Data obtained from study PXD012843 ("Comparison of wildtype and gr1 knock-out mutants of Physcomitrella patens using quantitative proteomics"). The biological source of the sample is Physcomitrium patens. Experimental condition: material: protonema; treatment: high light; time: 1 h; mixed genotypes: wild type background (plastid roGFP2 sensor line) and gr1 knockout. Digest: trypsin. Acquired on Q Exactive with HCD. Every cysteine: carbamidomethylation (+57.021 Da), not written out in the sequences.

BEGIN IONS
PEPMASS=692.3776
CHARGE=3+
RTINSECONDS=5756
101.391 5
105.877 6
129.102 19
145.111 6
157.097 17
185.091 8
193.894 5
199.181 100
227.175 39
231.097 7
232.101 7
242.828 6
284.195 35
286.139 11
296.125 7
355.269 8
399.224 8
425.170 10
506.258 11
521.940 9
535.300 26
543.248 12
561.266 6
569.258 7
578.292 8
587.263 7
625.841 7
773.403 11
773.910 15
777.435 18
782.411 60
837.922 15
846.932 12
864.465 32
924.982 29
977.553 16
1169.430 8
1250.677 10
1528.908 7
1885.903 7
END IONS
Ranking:
* IIGVEPSESSVLSGGKPGPHK (confidence 0.90)
Calculated monoisotopic mass: 2074.1059 Da | Mass error: +2.5 ppm | Explained intensity: 78% | Cleavages seen: 9 of 20 | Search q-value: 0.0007 | Protein match: Cysteine synthase (LOC112295490, A0A2K1IZX4) | Residues: 275-295 | Organism: Physcomitrium patens | Residues whose order the peaks leave open: P6-E8, S9-V11, G14-K16, P17-K21
Peaks accounted for: y5 at 535.300; y8 at 777.435; y9 at 864.465; y10 at 977.553; y13 at 1250.677; y13(2+) at 625.841; y16(2+) at 782.411; y17(2+) at 846.932; y19(2+) at 924.982; b2 at 227.175; b3 at 284.195; y1-18 at 129.102; y16-18(2+) at 773.403; y16-17(2+) at 773.910; y17-18(2+) at 837.922; a2 at 199.181; GV internal at 157.097; PS internal at 185.091; GVE internal at 286.139; IGVE internal at 399.224; PSESSV internal at 587.263